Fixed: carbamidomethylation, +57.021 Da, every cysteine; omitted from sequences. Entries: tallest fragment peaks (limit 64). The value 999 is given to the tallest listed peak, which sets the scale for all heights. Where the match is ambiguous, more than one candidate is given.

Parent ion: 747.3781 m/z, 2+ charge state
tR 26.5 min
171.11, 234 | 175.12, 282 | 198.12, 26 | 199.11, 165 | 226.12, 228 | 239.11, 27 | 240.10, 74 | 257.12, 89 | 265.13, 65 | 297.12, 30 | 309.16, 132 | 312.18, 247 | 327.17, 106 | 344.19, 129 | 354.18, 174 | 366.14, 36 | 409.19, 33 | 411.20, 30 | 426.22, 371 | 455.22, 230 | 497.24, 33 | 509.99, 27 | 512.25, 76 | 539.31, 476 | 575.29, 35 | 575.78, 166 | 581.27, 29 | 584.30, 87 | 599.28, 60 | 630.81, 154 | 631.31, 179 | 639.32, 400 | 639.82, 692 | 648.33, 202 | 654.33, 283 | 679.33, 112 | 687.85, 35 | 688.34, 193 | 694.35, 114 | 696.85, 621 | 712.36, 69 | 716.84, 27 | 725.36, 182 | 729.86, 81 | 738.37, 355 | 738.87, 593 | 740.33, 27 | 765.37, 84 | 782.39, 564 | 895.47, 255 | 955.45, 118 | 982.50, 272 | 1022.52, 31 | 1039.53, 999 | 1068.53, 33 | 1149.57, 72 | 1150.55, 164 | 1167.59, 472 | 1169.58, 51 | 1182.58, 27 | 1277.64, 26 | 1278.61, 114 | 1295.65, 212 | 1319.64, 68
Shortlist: {"TPQQGSIQDINHR": "almost certain, 99%"}
Elemental formula: C61H100N22O22 | Source protein: Interleukin-36 alpha (IL36A, Q9UHA7) | Taxon: Homo sapiens | Neutral mass: 1492.742 Da | Residues whose order the peaks leave open: none
Fragment annotation:
1039.53: y9
639.82: y11-NH3++
696.85: y12++
738.87: prec-NH3++
782.39: y6
539.31: y4
1167.59: y10
639.32: y11-H2O++
426.22: y3
738.37: prec-H2O++
654.33: y5
175.12: y1
982.50: y8
895.47: y7
312.18: y2
171.11: a2
455.22: b4
226.12: internal PQ
1295.65: y11
648.33: y11++
688.34: y12-NH3++
354.18: internal PQQ
575.78: y10-NH3++
199.11: b2
1150.55: y10-NH3
309.16: b3-H2O
955.45: b9
694.35: b7-H2O
1278.61: y11-NH3
327.17: b3
257.12: internal QQ
584.30: y10++
765.37: y6-NH3
512.25: b5
1149.57: y10-H2O
712.36: b7
1319.64: b12
599.28: b6
575.29: y10-H2O++
687.85: y12-H2O++
409.19: y3-NH3
1068.53: b10
411.20: internal PQQG
581.27: b6-H2O
1182.58: b11
198.12: internal PQ-CO
1277.64: y11-H2O

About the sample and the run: The sample comes from Homo sapiens. Fragment ions were generated by HCD.